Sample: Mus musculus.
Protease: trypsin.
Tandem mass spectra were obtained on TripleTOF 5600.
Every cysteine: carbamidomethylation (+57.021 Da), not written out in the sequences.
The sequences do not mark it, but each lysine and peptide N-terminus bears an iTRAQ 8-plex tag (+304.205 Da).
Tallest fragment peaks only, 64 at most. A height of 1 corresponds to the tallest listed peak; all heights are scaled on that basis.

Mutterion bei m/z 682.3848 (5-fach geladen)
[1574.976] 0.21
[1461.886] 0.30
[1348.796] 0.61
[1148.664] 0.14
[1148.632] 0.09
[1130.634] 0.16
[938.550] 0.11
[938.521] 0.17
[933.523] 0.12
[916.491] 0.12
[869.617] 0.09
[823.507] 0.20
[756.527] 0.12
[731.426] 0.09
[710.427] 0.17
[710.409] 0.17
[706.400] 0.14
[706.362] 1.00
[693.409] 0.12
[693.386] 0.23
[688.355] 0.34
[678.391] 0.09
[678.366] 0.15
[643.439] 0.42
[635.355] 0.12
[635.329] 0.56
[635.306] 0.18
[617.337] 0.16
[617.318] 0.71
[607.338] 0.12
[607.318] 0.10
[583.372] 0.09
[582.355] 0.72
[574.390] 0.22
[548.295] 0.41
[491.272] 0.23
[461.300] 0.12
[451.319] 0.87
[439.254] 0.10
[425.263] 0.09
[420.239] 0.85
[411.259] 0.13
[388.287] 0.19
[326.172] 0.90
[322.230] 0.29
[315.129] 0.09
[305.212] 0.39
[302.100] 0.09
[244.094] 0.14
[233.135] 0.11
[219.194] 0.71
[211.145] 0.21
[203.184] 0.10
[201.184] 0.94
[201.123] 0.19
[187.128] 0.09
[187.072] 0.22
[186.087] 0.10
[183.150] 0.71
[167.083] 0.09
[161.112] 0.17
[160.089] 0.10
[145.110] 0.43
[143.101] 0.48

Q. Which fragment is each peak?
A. 451.319 y1; 582.355 y2; 710.409 y3; 823.507 y4; 938.521 y5; 1148.664 y7; 420.239 b1; 491.272 b2; 548.295 b3; 635.329 b4; 706.362 b5; 916.491 b7; 1348.796 b8; 1461.886 b9; 1574.976 b10; 1130.634 b17^2; 693.386 y3-NH3; 617.318 b4-H2O; 688.355 b5-H2O; 678.366 a5; 183.150 PL-CO internal; 186.087 GQ internal; 187.072 GE internal; 211.145 PL internal; 244.094 QD internal; 315.129 AQD internal; 326.172 PID internal; 439.254 PIDI internal; 643.439 PLK internal; 756.527 PLKI internal; 305.212 whole tag

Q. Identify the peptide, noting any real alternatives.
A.
1) DAGSAPLKILAQDGEGQPIDIQMK, very strong